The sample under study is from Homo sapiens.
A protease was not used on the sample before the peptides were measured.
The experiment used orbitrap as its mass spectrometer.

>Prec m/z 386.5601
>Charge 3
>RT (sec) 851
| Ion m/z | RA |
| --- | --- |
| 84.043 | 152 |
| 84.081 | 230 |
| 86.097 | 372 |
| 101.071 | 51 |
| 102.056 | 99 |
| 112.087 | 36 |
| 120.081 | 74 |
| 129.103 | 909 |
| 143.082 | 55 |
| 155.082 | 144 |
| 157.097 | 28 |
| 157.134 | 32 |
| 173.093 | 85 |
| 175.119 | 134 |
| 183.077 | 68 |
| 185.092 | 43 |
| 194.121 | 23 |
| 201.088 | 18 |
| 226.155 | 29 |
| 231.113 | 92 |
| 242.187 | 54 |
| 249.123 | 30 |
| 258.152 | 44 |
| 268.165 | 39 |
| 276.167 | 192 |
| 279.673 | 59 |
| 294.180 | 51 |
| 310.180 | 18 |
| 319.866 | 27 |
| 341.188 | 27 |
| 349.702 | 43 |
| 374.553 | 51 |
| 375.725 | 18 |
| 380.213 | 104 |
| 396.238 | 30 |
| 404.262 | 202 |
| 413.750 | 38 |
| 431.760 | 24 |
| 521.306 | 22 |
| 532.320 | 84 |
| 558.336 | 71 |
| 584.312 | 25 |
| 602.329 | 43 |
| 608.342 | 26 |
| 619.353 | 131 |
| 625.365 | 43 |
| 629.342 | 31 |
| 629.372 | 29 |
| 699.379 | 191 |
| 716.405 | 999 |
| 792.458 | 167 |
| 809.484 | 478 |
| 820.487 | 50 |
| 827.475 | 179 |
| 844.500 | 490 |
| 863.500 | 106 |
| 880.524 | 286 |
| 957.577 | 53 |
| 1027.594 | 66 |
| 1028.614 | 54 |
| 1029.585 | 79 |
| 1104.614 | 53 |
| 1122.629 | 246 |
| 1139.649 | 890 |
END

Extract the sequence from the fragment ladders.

From precursor m/z 386.5601 and charge 3+, the neutral mass comes to 1156.658 Da.

From the C-terminus, the y series, with water plus one proton (19.018) as its origin:
y1 175.119: +156.101 = R
y2 276.167: +101.048 = T
y3 404.262: +128.095 = K
y4 532.320: +128.058 = Q
y5 619.353: +87.033 = S
y6 716.405: +97.052 = P
y7 844.500: +128.095 = K
y8 957.577: +113.077 = L/I
y9 1028.614: +71.037 = A
The last y ion falls 129.05 short of MH+, which corresponds to E

We match the spectrum to EAIKPSQKTR, calculated mass 1156.656 Da. The steps do not tell L from I, so the letters chosen there are not shown by the ladders.

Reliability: confident
Interpreted peaks:
175.119,y(1)
276.167,y(2)
404.262,y(3)
532.320,y(4)
619.353,y(5)
310.180,y(5)(2+)
716.405,y(6)
844.500,y(7)
957.577,y(8)
319.866,y(8)(3+)
1028.614,y(9)
201.088,b(2)
194.121,y(3)-NH3(2+)
602.329,y(5)-NH3
699.379,y(6)-NH3
349.702,y(6)-H2O(2+)
827.475,y(7)-NH3
413.750,y(7)-H2O(2+)
183.077,b(2)-H2O
521.306,b(5)-H2O
608.342,b(6)-H2O
102.056,a(1)
173.093,a(2)
157.097,PS-CO internal
185.092,PS internal
226.155,KP internal
242.187,IK internal
84.043,E-H2O immonium
84.081,K-NH3 immonium
86.097,L/I immonium
101.071,Q immonium
112.087,R-NH3 immonium